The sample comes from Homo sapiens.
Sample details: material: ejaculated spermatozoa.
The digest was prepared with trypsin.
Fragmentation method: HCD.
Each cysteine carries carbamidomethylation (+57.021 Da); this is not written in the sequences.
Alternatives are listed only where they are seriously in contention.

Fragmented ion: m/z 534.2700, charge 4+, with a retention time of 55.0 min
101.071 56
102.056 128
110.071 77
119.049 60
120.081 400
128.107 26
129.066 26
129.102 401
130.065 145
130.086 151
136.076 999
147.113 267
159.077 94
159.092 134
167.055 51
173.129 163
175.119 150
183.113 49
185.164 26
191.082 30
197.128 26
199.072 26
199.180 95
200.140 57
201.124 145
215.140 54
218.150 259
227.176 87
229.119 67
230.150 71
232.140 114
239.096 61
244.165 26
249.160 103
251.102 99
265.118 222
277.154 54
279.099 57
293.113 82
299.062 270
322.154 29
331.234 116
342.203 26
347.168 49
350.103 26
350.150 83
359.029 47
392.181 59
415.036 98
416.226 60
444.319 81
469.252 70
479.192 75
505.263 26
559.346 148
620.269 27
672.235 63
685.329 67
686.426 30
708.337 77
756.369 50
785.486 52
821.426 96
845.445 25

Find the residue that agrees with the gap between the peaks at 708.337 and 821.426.
Here the gap is 113.089, a match for leucine or isoleucine (L/I) with its residue mass of 113.084.

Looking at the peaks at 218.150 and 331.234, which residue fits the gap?
The difference is 113.084, which corresponds to leucine or isoleucine (L/I), residue mass 113.084.

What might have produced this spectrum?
{"TKYWELIYEDSM(ox)DLIAK": "90%"}

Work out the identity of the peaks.
imm(Y): 136.076
y(1)-H2O: 129.102
y(1): 147.113
y(2): 218.150
y(1)-NH3: 130.086
y(5): 559.346
y(2)-NH3: 201.124
imm(W): 159.092
imm(E): 102.056
y(3): 331.234
b(6): 821.426
y(4): 444.319
b(5): 708.337
internal-YWE: 479.192
b(2): 230.150
y(2)-H2O: 200.140
internal-DLI: 342.203
internal-DSM(ox): 350.103

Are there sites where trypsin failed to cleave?
Missed sites: 1, after K2.

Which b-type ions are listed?
b2, b5 and b6.